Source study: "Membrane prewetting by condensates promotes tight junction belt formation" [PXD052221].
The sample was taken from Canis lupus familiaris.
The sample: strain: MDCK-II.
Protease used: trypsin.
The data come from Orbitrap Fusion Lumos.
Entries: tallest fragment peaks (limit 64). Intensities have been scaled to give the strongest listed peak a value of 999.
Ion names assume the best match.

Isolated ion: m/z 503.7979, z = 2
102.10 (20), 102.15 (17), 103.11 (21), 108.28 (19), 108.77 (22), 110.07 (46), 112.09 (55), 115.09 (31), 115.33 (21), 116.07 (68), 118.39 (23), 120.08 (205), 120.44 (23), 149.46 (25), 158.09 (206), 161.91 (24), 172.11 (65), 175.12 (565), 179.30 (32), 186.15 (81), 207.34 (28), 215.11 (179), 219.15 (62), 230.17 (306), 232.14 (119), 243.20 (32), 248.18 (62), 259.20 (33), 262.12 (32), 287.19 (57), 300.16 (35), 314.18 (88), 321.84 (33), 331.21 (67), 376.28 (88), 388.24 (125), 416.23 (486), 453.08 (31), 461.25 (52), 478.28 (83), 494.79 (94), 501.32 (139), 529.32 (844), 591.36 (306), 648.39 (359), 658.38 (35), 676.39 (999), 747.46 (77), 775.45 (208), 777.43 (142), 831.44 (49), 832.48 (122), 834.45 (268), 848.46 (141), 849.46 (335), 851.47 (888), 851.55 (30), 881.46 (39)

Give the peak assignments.
Imm-R-NH3 at 112.09 | Imm-F at 120.08 | y1-NH3 at 158.09 | y1 at 175.12 | y2-NH3 at 215.11 | intact tag at 230.17 | y2 at 232.14 | a1 at 259.20 | b1 at 287.19 | y3-NH3 at 314.18 | y3 at 331.21 | a2 at 388.24 | b2 at 416.23 | y4-NH3 at 461.25 | y4 at 478.28 | prec-H2O²⁺ at 494.79 | a3 at 501.32 | b3 at 529.32 | y5 at 591.36 | a4 at 648.39 | b4-H2O at 658.38 | b4 at 676.39 | a5 at 747.46 | b5 at 775.45 | b6 at 832.48

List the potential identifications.
1. [+229.1629]-GELFVGR (99%)